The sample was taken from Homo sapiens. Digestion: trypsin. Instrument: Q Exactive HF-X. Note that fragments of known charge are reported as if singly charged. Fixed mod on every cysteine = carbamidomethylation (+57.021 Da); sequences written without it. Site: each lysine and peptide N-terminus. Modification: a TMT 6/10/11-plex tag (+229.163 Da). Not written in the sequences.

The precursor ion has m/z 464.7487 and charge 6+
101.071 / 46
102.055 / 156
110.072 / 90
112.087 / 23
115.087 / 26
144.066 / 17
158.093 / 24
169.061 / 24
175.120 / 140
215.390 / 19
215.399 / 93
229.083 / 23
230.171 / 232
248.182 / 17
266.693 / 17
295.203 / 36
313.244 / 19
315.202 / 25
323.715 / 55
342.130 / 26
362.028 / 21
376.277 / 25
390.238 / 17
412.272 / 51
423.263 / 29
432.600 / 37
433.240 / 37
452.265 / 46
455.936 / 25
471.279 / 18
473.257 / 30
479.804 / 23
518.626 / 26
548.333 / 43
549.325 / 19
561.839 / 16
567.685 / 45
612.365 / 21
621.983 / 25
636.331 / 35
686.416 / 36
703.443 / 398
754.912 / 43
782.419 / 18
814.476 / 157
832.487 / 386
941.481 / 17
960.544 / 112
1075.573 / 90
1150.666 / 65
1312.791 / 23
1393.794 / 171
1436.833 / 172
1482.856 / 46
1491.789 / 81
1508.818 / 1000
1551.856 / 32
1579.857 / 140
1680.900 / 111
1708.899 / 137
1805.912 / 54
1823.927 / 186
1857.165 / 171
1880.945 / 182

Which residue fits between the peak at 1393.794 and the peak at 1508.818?
A gap of 115.024 fits aspartate (D), residue mass 115.027.

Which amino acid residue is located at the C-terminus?
It is arginine (R).

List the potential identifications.
RLQQQQRPEDAEDGAEGGGKR (prob. 99%)

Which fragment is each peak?
175.120 y1+ +R
266.693 y2++ +K
295.203 y3++ +G
323.715 y4++ +G
703.443 y5+ +G
832.487 y6+ +E
452.265 y7++ +A
960.544 y8+ +G
1075.573 y9+ +D
1393.794 b9+
1508.818 b10+ +D
754.912 b10++
1579.857 b11+ +A
1708.899 b12+ +E
1823.927 b13+ +D
1880.945 b14+ +G
158.093 y1-NH3+
315.202 y4-NH3++
686.416 y5-NH3+
814.476 y6-H2O+
1150.666 b7-NH3+
1491.789 b10-NH3+
1805.912 b13-H2O+
1551.856 a11+
1680.900 a12+
342.130 int(PED)
101.071 Q immonium
102.055 E immonium
112.087 R-NH3 immonium
230.171 cleaved tag

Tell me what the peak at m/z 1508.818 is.
The identity of the m/z 1508.818 peak is b10+: the first 10 residues (RLQQQQRPED), charge 1+.